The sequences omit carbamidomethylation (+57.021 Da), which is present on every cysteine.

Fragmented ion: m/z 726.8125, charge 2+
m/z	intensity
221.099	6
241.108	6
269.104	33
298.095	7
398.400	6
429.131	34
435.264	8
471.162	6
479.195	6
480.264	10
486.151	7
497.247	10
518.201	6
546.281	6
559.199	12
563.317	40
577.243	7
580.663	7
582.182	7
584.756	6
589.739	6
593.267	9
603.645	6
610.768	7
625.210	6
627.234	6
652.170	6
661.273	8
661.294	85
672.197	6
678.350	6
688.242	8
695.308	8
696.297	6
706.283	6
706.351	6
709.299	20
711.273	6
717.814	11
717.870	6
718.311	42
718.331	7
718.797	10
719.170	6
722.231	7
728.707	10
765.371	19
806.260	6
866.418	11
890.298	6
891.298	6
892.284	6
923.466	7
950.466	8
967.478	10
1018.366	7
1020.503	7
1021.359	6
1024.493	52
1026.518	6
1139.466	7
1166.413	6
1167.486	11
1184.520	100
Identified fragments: {"a2": 241.108, "b2": 269.104, "HC internal": 298.095, "b3": 429.131, "y3": 435.264, "b4": 486.151, "y4": 563.317, "y11++": 661.294, "y5": 678.350, "b6": 688.242, "precursor-H2O++": 717.814, "precursor-NH3++": 718.311, "y6": 765.371, "y7": 866.418, "b8": 890.298, "b8 iso1": 891.298, "y8-NH3": 950.466, "y8": 967.478, "b9": 1018.366, "y9": 1024.493, "y10-NH3": 1167.486, "y10": 1184.520}
Ranking:
#1 MHCGTTSDQFLR - confident
Mods: only the fixed ones
Theoretical neutral mass: 1451.6286 Da
Error: -12.5 ppm
Share of listed intensity explained: 63%
Cleavages seen: 9 of 11
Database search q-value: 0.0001
Precursor neutral mass: 1451.610 Da
Residues whose order the peaks leave open: F10-R12

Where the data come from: Experimental condition: organism: Macaca fascicularis; material: sperm. Enzyme used for proteolysis: trypsin. MS used: timsTOF Pro.